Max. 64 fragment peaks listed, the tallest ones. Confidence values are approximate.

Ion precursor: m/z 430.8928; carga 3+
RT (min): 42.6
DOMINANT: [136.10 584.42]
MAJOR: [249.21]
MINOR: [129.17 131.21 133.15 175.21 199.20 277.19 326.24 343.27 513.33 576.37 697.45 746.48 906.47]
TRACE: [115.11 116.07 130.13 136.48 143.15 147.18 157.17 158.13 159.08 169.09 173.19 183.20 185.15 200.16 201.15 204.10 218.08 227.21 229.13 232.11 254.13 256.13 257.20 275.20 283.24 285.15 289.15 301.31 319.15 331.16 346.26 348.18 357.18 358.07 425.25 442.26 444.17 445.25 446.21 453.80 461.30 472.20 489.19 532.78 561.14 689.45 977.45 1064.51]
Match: LLSAC[Carbamidomethyl]GLDDAKK (confidence 99%)
Theoretical neutral mass: 1289.6649 Da | Mass error: -6.5 ppm | Share of listed intensity explained: 49% | Cleavages seen: 10 of 11 | Neutral mass: 1289.657 Da
Identified fragments: y1+ at 147.18 | y2+ at 275.20 | y3+ at 346.26 | y4+ at 461.30 | y5+ at 576.37 | y6+ at 689.45 | y7+ at 746.48 | y7+++ at 249.21 | y8+ at 906.47 | y8++ at 453.80 | y9+ at 977.45 | y9++ at 489.19 | y10+ at 1064.51 | y10++ at 532.78 | b2+ at 227.21 | y1-H2O+ at 129.17 | b6-H2O+ at 584.42 | b7-H2O+ at 697.45 | a2+ at 199.20

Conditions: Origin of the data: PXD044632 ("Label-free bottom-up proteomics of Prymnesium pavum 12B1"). Organism of origin: Prymnesium parvum. The sample: strain: 12B1; material: lyophilized cell pellet; extract: tryptic peptides (urea/SDS lysate). Proteolysis: trypsin. The measurements used Orbitrap Fusion as the mass spectrometer and HCD for fragmentation. Fragment m/z values are accurate only to about 0.5.